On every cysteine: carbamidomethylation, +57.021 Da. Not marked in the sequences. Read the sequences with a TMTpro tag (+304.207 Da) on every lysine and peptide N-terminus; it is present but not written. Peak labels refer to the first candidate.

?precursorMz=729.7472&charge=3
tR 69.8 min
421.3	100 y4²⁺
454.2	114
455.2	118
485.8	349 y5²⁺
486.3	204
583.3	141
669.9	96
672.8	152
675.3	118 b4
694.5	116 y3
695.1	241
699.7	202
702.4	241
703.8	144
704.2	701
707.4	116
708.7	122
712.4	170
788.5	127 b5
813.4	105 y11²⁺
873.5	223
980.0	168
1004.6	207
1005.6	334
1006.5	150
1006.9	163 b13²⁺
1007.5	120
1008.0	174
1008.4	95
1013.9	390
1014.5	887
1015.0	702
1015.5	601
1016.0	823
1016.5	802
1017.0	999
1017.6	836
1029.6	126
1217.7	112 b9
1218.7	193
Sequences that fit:
1. GAEIIVNTDEFSKR, probability 90%
Mods: only the fixed ones
Cleavages seen: 7 of 13
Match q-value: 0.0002
From protein: 2-oxoglutarate oxidoreductase, alpha subunit (KY5_4744c, A0A291QDR7)
Residues: 125-138
Organism: Streptomyces formicae

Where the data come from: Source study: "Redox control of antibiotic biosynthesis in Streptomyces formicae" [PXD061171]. Sample: Streptomyces formicae. Enzyme: trypsin. Instrument and fragmentation method: Orbitrap Eclipse, CID. Fragment masses are of low resolution, good to about 0.5 m/z.